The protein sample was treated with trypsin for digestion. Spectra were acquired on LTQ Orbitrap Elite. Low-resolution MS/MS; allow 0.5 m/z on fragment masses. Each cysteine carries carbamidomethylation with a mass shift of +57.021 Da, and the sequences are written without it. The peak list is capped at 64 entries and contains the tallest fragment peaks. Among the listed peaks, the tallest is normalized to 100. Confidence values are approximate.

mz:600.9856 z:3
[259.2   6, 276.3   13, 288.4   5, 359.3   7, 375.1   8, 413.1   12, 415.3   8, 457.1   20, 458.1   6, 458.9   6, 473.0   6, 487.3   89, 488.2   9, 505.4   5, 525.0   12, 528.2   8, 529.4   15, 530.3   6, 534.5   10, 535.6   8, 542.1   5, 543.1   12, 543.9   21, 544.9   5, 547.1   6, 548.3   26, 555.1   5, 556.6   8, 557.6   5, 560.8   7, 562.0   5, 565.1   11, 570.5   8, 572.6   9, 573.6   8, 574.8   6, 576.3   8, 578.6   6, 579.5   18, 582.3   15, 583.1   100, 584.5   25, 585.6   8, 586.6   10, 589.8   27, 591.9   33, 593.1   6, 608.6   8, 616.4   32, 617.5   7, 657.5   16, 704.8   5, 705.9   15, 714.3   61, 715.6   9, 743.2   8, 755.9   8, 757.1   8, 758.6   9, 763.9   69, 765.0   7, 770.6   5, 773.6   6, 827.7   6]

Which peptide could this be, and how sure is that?
M(ox)QVLVRDNNVEQALR 99%

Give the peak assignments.
259.2 -> b2-NH3; 276.3 -> b2; 288.4 -> y2; 359.3 -> y3; 375.1 -> b3; 415.3 -> y7++; 487.3 -> y4; 543.9 -> b9++; 584.5 -> b10-H2O++; 616.4 -> y5; 617.5 -> y5 M+1; 657.5 -> y11++; 714.3 -> y12++; 715.6 -> y6; 763.9 -> y13++; 827.7 -> y14++

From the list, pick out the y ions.
y2, y3, y4, y5, y6, y7, y11, y12, y13 and y14.